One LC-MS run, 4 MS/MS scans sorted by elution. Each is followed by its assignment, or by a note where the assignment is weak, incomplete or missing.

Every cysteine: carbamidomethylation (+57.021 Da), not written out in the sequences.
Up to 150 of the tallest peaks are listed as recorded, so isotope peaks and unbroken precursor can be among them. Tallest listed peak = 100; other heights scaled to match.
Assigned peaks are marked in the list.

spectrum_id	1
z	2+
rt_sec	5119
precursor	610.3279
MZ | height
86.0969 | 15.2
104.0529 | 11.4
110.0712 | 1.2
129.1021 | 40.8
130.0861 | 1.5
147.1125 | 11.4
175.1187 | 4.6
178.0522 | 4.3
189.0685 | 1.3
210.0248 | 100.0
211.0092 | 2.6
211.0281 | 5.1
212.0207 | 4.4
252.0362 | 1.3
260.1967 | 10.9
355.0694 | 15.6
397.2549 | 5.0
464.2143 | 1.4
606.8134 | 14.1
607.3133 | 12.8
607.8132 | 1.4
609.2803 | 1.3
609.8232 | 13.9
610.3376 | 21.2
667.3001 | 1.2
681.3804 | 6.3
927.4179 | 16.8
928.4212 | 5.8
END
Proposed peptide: unidentified

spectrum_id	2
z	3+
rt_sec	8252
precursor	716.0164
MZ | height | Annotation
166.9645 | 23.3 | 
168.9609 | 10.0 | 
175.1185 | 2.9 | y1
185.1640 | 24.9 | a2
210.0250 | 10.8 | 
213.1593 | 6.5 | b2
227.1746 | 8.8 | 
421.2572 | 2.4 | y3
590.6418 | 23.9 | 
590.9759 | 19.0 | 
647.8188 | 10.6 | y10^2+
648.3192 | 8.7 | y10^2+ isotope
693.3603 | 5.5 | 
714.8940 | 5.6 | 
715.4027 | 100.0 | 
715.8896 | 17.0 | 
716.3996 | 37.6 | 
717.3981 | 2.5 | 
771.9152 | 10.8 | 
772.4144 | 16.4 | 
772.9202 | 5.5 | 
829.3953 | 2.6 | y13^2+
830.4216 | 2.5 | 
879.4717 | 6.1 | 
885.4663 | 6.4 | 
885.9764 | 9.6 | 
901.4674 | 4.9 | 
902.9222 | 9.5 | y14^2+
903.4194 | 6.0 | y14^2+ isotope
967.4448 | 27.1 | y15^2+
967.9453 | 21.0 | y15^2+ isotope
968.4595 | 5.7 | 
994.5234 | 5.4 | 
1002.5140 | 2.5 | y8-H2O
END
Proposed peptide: LVEFTFDHHDRNVDFVR, high, 90%

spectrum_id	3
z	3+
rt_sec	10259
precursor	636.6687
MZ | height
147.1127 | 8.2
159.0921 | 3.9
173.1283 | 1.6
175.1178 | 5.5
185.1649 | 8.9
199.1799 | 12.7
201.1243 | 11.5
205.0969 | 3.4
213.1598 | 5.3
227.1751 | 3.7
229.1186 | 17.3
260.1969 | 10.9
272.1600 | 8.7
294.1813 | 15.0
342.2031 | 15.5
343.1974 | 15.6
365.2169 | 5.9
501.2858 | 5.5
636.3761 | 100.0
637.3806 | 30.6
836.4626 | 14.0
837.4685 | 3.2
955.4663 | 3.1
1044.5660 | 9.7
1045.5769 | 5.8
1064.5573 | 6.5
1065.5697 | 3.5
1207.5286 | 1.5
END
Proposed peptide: unidentified

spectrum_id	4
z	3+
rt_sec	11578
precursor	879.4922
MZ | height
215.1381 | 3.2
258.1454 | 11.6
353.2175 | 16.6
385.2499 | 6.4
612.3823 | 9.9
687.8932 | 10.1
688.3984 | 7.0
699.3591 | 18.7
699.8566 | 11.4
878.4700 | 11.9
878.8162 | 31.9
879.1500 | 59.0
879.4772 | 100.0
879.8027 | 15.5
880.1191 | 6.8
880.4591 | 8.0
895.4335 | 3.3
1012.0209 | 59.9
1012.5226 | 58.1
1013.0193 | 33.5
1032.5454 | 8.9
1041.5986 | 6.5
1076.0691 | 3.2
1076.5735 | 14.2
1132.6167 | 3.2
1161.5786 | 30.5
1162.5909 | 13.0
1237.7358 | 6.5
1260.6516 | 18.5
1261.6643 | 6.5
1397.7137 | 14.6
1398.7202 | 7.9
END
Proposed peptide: no confident match
Part of the spectrum fits: VASILKPFANPVHVEGFTDNLPIR (3+), giving 258.1454 b3, 612.3823 y5, 1032.5454 y9, 1237.7358 b12, 1260.6516 y11, 1397.7137 y12

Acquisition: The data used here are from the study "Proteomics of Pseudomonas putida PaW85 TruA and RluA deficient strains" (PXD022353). This one is from Pseudomonas putida KT2440. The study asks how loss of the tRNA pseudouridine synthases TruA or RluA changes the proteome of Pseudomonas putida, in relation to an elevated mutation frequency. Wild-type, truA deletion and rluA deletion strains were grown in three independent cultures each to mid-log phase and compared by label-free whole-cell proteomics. Conditions of this sample: strain: PaW85 (KT2440 isogenic); material: whole cells; genotype: rluA deletion; medium: M9 glucose + casamino acids; time: mid-log phase. The proteins underwent trypsin digestion. The spectra were recorded on LTQ Orbitrap XL.